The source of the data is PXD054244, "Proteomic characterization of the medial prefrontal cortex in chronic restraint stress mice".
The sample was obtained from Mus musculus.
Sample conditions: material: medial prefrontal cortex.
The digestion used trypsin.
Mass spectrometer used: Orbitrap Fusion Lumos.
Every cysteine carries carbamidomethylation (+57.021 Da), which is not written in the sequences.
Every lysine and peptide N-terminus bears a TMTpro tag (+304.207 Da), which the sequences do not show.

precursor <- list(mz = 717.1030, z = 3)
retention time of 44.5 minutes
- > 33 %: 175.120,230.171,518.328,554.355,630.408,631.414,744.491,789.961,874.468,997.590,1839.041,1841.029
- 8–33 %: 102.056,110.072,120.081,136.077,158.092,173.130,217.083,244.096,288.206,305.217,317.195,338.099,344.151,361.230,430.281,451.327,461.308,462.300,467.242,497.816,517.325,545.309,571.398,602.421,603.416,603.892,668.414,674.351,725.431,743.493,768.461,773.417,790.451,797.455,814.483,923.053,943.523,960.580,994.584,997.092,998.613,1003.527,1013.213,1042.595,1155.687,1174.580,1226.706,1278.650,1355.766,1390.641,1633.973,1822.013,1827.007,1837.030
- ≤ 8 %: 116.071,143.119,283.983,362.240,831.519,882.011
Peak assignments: 102.056 immonium E, 158.092 y1-NH3, 175.120 y1, 288.206 y2, 305.217 tag ion, 362.240 b1, 462.300 b3^2, 497.816 b4^2, 554.355 b5^2, 571.398 y5, 603.892 b6^2, 668.414 b7^2, 725.431 b8^2, 789.961 b9^2, 797.455 y7-NH3, 814.483 y7, 882.011 b11^2, 923.053 b12-NH3^2, 943.523 y8, 1042.595 y9, 1155.687 y10, 1226.706 y11, 1355.766 y12
Rank 1: GKEALVENEIAVLR 99%
Chemical formula: C83[13C]14H167N21[15N]4O28; Precursor mass error: +5.0 ppm; Explained intensity: 30%; Bond coverage: 12 of 13; Protein: Calcium/calmodulin-dependent protein kinase type 1B (Pnck, Q9QYK9); Position in protein: 53-66; Taxon: Mus musculus; Order not fixed by the main ion series: I10-A11